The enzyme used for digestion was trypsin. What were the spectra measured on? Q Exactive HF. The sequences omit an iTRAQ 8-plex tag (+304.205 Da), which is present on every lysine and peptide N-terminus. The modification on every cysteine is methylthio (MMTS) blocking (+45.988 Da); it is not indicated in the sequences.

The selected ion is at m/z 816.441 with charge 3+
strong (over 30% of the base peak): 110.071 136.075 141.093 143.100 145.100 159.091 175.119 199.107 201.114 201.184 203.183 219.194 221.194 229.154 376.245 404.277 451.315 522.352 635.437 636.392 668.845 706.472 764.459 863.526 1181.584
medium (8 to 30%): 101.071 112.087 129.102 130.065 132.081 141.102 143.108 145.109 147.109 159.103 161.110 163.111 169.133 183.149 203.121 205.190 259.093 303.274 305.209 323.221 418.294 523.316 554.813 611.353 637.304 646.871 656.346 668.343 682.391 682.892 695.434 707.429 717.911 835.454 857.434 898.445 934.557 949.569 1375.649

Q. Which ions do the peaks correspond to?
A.
y(1) +K	451.315
y(2) +A	522.352
y(3) +I	635.437
y(4) +A	706.472
y(6) +GW	949.569
b(1) +A	376.245
b(2) +F	523.316
b(3) +I	636.392
b(4) +A	707.429
b(5) +G	764.459
b(6) +V	863.526
b(7) +A	934.557
Imm-Y	136.075
Imm-W	159.091
intact tag	305.209

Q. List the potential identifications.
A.
1. AFIAGVADDNGYGWAIAK (99%)

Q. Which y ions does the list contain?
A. y1, y2, y3, y4 and y6.

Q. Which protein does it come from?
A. enoyl-[acyl-carrier-protein] reductase (NADH) (CFC21_109999, A0A9R1NDG5), residues 86 to 103 (not unique: other genes encoding it, 5).

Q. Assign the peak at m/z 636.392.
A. Identity of m/z 636.392: b(3) - the first 3 residues (AFI), charge 1+.

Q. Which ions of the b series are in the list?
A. b1, b2, b3, b4, b5, b6 and b7.